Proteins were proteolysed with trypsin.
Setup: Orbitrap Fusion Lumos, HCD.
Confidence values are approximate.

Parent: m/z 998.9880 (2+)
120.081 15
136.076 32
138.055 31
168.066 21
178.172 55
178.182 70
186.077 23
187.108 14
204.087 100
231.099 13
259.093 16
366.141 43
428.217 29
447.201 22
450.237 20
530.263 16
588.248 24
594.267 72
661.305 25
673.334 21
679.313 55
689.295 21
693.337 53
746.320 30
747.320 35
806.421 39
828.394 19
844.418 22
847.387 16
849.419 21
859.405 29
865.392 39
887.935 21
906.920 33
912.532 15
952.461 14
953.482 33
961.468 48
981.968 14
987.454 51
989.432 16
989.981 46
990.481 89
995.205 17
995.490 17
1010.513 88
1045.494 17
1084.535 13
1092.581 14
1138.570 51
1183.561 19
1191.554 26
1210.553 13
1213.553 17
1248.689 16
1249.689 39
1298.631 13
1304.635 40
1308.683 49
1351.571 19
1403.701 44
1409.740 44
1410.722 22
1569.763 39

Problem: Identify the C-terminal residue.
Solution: G = glycine.

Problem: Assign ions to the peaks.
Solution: y(4) = 447.201, y(5) +F = 594.267, y(6) +V = 693.337, y(7) +L = 806.421, y(8) +F = 953.482, y(9) +G = 1010.513, y(10) +Q = 1138.570, y(12) +GL = 1308.683, y(13) +T = 1409.740, y(14) +C[Carbamidomethyl] = 1569.763, y(15) 2+ +Q = 849.419, y(16) 2+ +D = 906.920, b(4) = 428.217, b(5) +C[Carbamidomethyl] = 588.248, b(6) +T = 689.295, b(7) +G = 746.320, b(8) +L = 859.405, b(9) +Q = 987.454, b(11) +GF = 1191.554, b(12) +L = 1304.635, b(13) +V = 1403.701, b(15) 2+ +FH = 844.418, b(16) 2+ +S = 887.935, b(17) 2+ +F = 961.468, b(17)-H2O 2+ = 952.461, precursor-H2O 2+ = 989.981, precursor-NH3 2+ = 990.481, Imm-F = 120.081

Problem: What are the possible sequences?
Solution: LADQC[Carbamidomethyl]TGLQGFLVFHSFG (99%)

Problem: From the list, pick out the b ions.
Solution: b4, b5, b6, b7, b8, b9, b11, b12, b13, b15, b16 and b17.

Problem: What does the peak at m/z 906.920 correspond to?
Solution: Assignment for m/z 906.920: y(16) 2+, i.e. the last 16 residues (DQCTGLQGFLVFHSFG), charge 2+.

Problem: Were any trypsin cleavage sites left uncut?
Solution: No, none.